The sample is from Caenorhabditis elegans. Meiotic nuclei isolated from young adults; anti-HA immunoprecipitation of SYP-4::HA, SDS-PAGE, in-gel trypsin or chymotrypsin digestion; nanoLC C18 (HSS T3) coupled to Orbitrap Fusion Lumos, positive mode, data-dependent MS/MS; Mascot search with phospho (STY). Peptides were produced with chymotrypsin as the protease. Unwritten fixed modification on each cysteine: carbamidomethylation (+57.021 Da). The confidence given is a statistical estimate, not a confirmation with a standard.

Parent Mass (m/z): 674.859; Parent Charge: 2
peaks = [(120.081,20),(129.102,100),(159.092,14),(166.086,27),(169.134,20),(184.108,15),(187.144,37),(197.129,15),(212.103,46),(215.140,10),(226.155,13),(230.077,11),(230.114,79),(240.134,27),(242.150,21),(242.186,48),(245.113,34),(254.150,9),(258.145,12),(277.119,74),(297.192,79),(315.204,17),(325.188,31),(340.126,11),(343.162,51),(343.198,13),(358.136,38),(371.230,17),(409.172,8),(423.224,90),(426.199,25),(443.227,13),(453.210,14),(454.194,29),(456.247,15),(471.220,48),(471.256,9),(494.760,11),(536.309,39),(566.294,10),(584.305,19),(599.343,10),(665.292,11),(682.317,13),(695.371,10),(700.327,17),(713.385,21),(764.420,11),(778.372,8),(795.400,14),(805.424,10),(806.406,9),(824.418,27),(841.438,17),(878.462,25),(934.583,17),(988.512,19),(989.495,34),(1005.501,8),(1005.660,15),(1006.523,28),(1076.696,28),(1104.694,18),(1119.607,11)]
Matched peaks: 166.086 y1; 423.224 y3; 536.309 y4; 764.420 y6; 878.462 y7; 1006.523 y8; 1119.607 y9; 230.114 b3; 343.198 b4; 471.256 b5; 700.327 b7; 277.119 y2-H2O; 988.512 y8-H2O; 989.495 y8-NH3; 494.760 y8-H2O++; 212.103 b3-H2O; 325.188 b4-H2O; 682.317 b7-H2O; 795.400 b8-H2O; 315.204 a4; 343.162 internal-NDI; 358.136 internal-QND; 371.230 internal-LKE; 456.247 internal-NDIL; 471.220 internal-IQND; 120.081 Imm-F
Candidates, best first:
  AGTIQNDILKEF, probability 0.99
Elemental formula: C60H97N15O20 | Monoisotopic mass: 1347.7034 Da | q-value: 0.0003 | Taxon: Caenorhabditis elegans | Measured neutral mass: 1347.703 Da | Residues whose order the peaks leave open: A1-T3, K10-E11